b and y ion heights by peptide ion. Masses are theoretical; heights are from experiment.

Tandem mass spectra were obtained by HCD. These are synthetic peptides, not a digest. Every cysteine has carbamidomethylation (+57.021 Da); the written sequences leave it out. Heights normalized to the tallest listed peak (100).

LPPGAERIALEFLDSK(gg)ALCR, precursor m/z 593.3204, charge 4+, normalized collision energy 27
(175.119 3) "y1",
(211.144 18) "b2",
(335.150 4) "y2",
(381.208 2) "y5^2",
(424.724 8) "y6^2",
(448.234 6) "y3",
(482.237 4) "y7^2",
(519.271 14) "y4",
(538.779 2) "y8^2",
(565.298 60) "b6",
(612.314 2) "y9^2",
(641.683 1) "b17^3",
(647.861 3) "b12^2",
(676.835 1) "y10^2",
(688.362 2) "y17^3",
(704.403 1) "b13^2",
(720.713 100) "y18^3",
(753.063 15) "y19^3",
(761.409 3) "y5",
(761.917 2) "b14^2",
(848.441 3) "y6",
(963.468 6) "y7",
(1076.552 1) "y8"

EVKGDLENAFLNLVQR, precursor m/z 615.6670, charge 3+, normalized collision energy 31
(175.119 13) "y1",
(229.118 4) "b2",
(303.178 15) "y2",
(371.732 2) "y6^2",
(402.246 38) "y3",
(414.235 4) "b4",
(443.219 15) "b8^2",
(445.266 2) "y7^2",
(478.738 11) "b9^2",
(515.330 25) "y4",
(529.262 2) "b5",
(537.806 2) "y9^2",
(552.272 2) "b10^2",
(629.373 100) "y5",
(642.346 4) "b6",
(722.378 2) "b13^2",
(742.457 75) "y6",
(771.388 11) "b7",
(808.941 3) "y14^2",
(885.431 11) "b8",
(889.525 38) "y7",
(956.468 20) "b9",
(960.562 6) "y8",
(1074.605 4) "y9",
(1103.537 8) "b10",
(1216.621 1) "b11",
(1330.664 1) "b12"

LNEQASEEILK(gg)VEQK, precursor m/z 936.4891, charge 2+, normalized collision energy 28
(147.113 11) "y1",
(228.134 37) "b2",
(275.171 22) "y2",
(357.177 39) "b3",
(404.214 45) "y3",
(485.235 17) "b4",
(503.282 64) "y4",
(556.273 24) "b5",
(745.420 66) "y5",
(758.404 5) "y12^2",
(772.347 10) "b7",
(822.926 22) "y13^2",
(858.504 62) "y6",
(879.947 24) "y14^2",
(901.390 22) "b8",
(971.588 36) "y7",
(1014.474 18) "b9",
(1100.631 42) "y8",
(1127.558 12) "b10",
(1229.674 40) "y9",
(1316.706 100) "y10",
(1369.696 17) "b11",
(1387.743 64) "y11",
(1468.764 9) "b12",
(1515.801 15) "y12",
(1644.844 10) "y13"

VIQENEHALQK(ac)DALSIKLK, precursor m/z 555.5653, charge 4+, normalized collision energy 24
(147.113 3) "y1",
(213.160 15) "b2",
(260.197 2) "y2",
(341.218 2) "b3",
(351.250 2) "y6^2",
(386.768 4) "y7^2",
(388.292 2) "y3",
(483.244 4) "b12^3",
(501.376 3) "y4",
(529.334 3) "y9^2",
(584.000 2) "y15^3",
(588.408 13) "y5",
(593.364 1) "y10^2",
(627.014 16) "y16^3",
(654.021 2) "b17^3",
(669.701 100) "y17^3",
(685.424 3) "y12^2",
(701.492 8) "y6",
(707.395 33) "y18^3",
(724.362 7) "b12^2",
(753.954 1) "y13^2",
(759.881 2) "b13^2",
(772.529 4) "y7",
(875.497 5) "y15^2",
(887.556 6) "y8",
(940.018 6) "y16^2",
(1057.662 3) "y9"

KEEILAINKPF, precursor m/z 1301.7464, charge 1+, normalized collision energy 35
(258.145 12) "b2",
(263.139 16) "y2",
(387.187 17) "b3",
(391.234 8) "y3",
(500.271 32) "b4",
(505.277 6) "y4",
(613.356 36) "b5",
(618.361 5) "y5",
(684.393 100) "b6",
(689.398 8) "y6",
(797.477 76) "b7",
(802.482 3) "y7",
(911.520 21) "b8",
(915.566 1) "y8",
(1039.615 35) "b9",
(1136.667 3) "b10"

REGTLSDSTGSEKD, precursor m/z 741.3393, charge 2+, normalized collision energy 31
(262.140 56) "y2",
(535.236 22) "y5",
(557.304 11) "b5",
(674.821 11) "b13^2",
(723.316 44) "y7",
(759.363 56) "b7",
(846.395 11) "b8",
(947.443 22) "b9",
(1004.464 22) "b10",
(1091.496 33) "b11",
(1220.539 100) "b12"

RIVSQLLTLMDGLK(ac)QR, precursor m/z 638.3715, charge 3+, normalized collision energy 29
(175.119 10) "y1",
(292.679 3) "b5^2",
(303.178 17) "y2",
(322.198 2) "y5^2",
(349.221 12) "b6^2",
(369.261 6) "b3",
(379.711 3) "y6^2",
(405.763 14) "b7^2",
(445.232 9) "y7^2",
(456.293 41) "b4",
(473.283 32) "y3",
(501.774 3) "y8^2",
(512.829 3) "b9^2",
(578.350 1) "b10^2",
(584.352 41) "b5",
(586.367 13) "y4",
(643.389 66) "y5",
(697.436 70) "b6",
(758.416 100) "y6",
(810.520 36) "b7",
(889.456 96) "y7",
(911.567 38) "b8",
(1002.540 29) "y8",
(1024.651 30) "b9",
(1103.588 36) "y9",
(1155.692 3) "b10",
(1216.672 4) "y10",
(1270.719 2) "b11",
(1327.740 4) "b12"

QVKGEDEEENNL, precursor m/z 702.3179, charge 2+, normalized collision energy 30
(132.102 11) "y1",
(228.134 100) "b2",
(246.145 46) "y2",
(356.229 7) "b3",
(360.188 18) "y3",
(413.251 7) "b4",
(458.206 9) "b8^2",
(489.230 6) "y4",
(522.728 18) "b9^2",
(542.293 25) "b5",
(579.749 32) "b10^2",
(618.273 4) "y5",
(636.771 37) "b11^2",
(657.320 29) "b6",
(786.363 23) "b7",
(915.405 42) "b8",
(1044.448 42) "b9",
(1158.491 49) "b10",
(1176.501 35) "y10",
(1272.534 8) "b11"

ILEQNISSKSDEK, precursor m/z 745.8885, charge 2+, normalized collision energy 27
(147.113 16) "y1",
(227.175 46) "b2",
(276.155 62) "y2",
(356.218 14) "b3",
(391.182 4) "y3",
(478.214 21) "y4",
(484.277 8) "b4",
(568.283 23) "y10^2",
(598.320 18) "b5",
(606.309 8) "y5",
(632.804 100) "y11^2",
(689.346 62) "y12^2",
(693.341 17) "y6",
(711.404 21) "b6",
(780.373 80) "y7",
(893.457 29) "y8",
(1007.500 37) "y9",
(1135.559 25) "y10",
(1215.622 53) "b11",
(1264.602 36) "y11",
(1344.664 11) "b12"

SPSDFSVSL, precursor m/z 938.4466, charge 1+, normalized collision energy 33
(185.092 39) "b2",
(219.134 10) "y2",
(272.124 18) "b3",
(387.151 100) "b4",
(534.219 50) "b5",
(621.251 26) "b6",
(720.320 10) "b7",
(807.352 5) "b8"